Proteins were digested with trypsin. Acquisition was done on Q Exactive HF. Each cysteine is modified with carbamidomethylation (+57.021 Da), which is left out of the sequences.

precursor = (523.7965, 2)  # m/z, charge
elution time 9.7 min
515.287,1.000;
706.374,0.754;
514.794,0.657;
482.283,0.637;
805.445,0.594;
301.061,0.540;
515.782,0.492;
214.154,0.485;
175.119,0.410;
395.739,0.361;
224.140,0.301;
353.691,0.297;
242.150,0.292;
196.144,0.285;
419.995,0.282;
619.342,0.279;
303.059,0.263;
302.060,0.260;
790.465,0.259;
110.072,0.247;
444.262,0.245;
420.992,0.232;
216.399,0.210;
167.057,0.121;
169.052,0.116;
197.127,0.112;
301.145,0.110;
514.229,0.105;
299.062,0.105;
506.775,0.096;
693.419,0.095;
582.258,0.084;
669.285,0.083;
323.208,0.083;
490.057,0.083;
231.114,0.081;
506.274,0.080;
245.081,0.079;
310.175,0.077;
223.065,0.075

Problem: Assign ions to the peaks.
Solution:
y1 +R	175.119
y4 +GHI	482.283
y5 +H	619.342
y5++	310.175
y6 +S	706.374
y6++	353.691
y7 +V	805.445
b2 +QL	242.150
b2-H2O	224.140
b3-H2O	323.208
a2	214.154
p-H2O++	514.794
p-NH3++	515.287
Imm-H	110.072

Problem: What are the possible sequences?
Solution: {"QLVSHGHIR": "secure, 99%"}

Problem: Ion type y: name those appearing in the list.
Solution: y1, y4, y5, y6 and y7.

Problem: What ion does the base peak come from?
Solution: The signal at m/z 515.287 corresponds to p-NH3++, namely the whole peptide after loss of ammonia.